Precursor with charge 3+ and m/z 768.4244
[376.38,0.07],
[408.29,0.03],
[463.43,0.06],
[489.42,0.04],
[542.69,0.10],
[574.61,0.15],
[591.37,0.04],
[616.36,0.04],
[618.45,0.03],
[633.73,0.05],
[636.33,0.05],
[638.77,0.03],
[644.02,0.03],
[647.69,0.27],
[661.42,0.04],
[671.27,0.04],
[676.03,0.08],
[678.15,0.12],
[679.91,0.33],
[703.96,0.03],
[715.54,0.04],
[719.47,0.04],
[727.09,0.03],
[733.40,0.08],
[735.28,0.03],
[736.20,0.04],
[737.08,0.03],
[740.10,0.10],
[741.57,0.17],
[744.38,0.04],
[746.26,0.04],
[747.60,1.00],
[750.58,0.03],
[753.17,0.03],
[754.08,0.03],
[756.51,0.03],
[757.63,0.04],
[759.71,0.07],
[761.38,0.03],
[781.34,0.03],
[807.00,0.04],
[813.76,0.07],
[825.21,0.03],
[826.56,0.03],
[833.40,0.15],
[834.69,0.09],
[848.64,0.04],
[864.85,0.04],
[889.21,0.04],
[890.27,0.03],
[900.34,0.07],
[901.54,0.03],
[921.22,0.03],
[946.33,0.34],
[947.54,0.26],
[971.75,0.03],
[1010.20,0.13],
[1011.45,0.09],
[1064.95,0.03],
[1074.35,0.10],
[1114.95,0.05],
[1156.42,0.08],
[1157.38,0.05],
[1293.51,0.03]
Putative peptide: (tmt)-NLGFTAIPLHGQM(ox)SQSK(tmt)
Probability correct: 0.99
Elemental formula: C96[13C]8H169N25[15N]2O29S
Error: +0.2 ppm
Bonds covered: 6 of 16
Source protein: Probable ATP-dependent RNA helicase DDX47 (DDX47, Q9H0S4)
Residues: 285-301
Neutral mass: 2302.251 Da
Stretches of unproven order: N1-A6, P8-L9, G11-Q12, S14-K17
Matched peaks:
mz,ion
574.61,y8(2+)
647.69,b10(2+)
678.15,y4
740.10,b12(2+)
825.21,y5
833.40,b6
946.33,b7
1010.20,y7
1156.42,b9
1157.38,b9+i
1293.51,b10

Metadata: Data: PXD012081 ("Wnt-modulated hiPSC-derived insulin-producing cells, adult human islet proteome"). Sample origin: Homo sapiens. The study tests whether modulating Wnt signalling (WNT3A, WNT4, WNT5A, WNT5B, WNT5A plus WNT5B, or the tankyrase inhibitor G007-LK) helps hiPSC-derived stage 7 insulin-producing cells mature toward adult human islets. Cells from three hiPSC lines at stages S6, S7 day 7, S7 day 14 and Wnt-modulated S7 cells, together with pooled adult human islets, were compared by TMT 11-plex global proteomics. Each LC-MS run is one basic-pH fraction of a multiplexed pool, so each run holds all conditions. Experimental condition: run type: fraction series; material: hiPSC-derived pancreatic endocrine cells and adult pancreatic islets (mixed in TMT pool); extract: basic pH reversed-phase peptide fraction. The digestion used trypsin. Setup: Orbitrap Fusion, CID. Low-resolution MS/MS; allow 0.5 m/z on fragment masses.